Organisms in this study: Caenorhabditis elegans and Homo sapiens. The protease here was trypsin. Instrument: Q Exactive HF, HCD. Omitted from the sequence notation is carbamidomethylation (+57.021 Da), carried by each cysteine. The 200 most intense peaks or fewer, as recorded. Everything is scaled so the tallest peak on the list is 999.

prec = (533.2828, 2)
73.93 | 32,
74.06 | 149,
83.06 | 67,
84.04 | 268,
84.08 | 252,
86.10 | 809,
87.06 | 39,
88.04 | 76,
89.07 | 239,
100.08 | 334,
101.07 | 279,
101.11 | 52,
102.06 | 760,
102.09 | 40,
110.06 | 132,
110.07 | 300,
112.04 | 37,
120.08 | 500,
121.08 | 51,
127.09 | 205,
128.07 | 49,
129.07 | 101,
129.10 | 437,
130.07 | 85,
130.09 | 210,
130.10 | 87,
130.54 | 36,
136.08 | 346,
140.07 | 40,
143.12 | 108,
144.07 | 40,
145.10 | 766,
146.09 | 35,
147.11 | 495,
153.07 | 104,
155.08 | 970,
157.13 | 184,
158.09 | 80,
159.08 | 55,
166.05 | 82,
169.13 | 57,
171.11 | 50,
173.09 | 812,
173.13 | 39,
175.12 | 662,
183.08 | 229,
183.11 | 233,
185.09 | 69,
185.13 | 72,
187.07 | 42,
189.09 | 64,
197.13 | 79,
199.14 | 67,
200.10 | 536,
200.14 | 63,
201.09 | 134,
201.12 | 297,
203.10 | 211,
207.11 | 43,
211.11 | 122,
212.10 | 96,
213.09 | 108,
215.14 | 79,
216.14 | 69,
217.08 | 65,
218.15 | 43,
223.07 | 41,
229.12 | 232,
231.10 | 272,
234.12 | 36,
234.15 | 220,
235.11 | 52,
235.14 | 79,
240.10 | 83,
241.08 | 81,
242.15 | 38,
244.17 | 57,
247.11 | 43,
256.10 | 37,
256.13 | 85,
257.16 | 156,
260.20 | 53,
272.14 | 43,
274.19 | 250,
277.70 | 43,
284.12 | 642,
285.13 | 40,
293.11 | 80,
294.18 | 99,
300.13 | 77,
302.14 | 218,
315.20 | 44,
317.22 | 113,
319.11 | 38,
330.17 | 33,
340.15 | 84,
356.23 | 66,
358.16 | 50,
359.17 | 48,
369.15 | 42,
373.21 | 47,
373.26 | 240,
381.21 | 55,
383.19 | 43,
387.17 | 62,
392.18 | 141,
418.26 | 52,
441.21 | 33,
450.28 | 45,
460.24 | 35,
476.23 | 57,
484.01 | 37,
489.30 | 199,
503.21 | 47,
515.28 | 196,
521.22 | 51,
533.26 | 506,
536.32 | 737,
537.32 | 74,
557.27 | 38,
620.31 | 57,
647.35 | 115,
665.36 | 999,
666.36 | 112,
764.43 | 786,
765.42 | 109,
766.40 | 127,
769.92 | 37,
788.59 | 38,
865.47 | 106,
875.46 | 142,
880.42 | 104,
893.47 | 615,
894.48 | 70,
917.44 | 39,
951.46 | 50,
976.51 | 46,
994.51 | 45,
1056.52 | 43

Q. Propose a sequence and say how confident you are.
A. ATEVEYVVR
Reliability: high

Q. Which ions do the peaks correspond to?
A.
665.36 → y5
155.08 → b2-H2O
173.09 → b2
764.43 → y6
145.10 → a2
102.06 → E immonium
536.32 → y4
175.12 → y1
284.12 → b3-H2O
893.47 → y7
136.08 → Y immonium
201.12 → int EV-CO
231.10 → int TE
84.04 → E-H2O immonium
274.19 → y2
373.26 → y3
229.12 → int EV
302.14 → b3
203.10 → int TE-CO
257.16 → y2-NH3
74.06 → T immonium
875.46 → y7-H2O
392.18 → int VEY
211.11 → int EV-H2O
647.35 → y5-H2O
666.36 → y5 M+1
213.09 → int TE-H2O
340.15 → int EVE-H2O
158.09 → y1-NH3
293.11 → int EY
894.48 → y7 M+1
199.14 → int VV
356.23 → y3-NH3
521.22 → int EVEY
358.16 → int EVE
976.51 → y8-H2O
994.51 → y8
383.19 → b4-H2O
285.13 → b3-H2O M+1
330.17 → int TEV